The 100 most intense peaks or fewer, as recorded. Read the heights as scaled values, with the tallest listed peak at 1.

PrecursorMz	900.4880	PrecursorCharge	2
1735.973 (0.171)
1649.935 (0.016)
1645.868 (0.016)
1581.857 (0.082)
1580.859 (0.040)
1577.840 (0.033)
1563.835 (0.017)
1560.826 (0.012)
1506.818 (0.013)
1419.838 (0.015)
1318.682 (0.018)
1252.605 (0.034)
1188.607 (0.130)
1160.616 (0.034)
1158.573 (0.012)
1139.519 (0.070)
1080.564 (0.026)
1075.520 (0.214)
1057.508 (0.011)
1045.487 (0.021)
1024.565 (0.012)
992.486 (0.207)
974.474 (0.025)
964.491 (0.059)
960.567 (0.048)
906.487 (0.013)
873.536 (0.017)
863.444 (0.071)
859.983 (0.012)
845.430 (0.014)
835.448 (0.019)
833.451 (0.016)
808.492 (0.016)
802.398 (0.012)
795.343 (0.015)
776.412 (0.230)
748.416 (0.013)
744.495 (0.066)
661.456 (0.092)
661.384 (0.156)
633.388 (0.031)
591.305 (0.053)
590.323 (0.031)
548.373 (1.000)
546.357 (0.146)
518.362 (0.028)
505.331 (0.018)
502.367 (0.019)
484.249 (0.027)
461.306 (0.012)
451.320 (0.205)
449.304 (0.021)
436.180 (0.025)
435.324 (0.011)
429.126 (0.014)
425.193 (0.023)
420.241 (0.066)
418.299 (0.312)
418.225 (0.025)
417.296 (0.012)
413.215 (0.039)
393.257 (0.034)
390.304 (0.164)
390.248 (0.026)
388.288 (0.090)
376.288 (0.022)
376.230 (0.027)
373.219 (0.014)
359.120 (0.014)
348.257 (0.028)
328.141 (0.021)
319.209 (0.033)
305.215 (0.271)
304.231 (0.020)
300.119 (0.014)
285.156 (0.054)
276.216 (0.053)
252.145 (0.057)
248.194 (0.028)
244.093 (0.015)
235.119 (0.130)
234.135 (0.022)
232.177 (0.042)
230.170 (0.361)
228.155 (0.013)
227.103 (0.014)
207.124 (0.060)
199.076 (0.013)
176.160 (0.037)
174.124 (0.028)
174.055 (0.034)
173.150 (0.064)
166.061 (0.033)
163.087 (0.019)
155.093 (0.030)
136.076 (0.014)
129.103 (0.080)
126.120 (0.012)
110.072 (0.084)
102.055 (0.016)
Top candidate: (+304.21)-LQDDSEM(+15.99)LPK(+304.21) - confident
Modifications: a TMTpro tag on the N-terminus, oxidation on M7 and a TMTpro tag on K10
Formula: C65[13C]14H132N14[15N]4O26S
Monoisotopic mass: 1798.9632 Da
Precursor mass error: -1.0 ppm
Intensity explained: 59%
Bonds covered: 9 of 9
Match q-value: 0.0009
Protein's organism: Homo sapiens
Residues the ladder does not order: none
Identified fragments: 548.37 y2 | 418.30 b1 | 305.22 cleaved tag | 776.41 b4 | 1075.52 b7-CH4SO | 992.49 b6 | 451.32 y1 | 390.30 a1 | 661.38 b3 | 546.36 b2 | 1188.61 b8-CH4SO | 661.46 y3 | 863.44 b5 | 1139.52 b7 | 744.50 y4-CH4SO | 964.49 a6 | 960.57 y6-CH4SO | 1252.61 b8 | 633.39 a3 | 518.36 a2 | 974.47 b6-H2O | 835.45 a5 | 1318.68 y9-CH4SO | 873.54 y5-CH4SO | 808.49 y4 | 102.06 E immonium | 244.09 int. QD | 845.43 b5-H2O | 359.12 int. QDD | 748.42 a4 | 126.12 reporter ion | 1024.57 y6

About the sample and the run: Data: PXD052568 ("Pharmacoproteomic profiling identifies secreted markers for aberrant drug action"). Taxonomy: Homo sapiens. Experimental condition: strain: HepaRG. Peptides were generated by digestion with trypsin.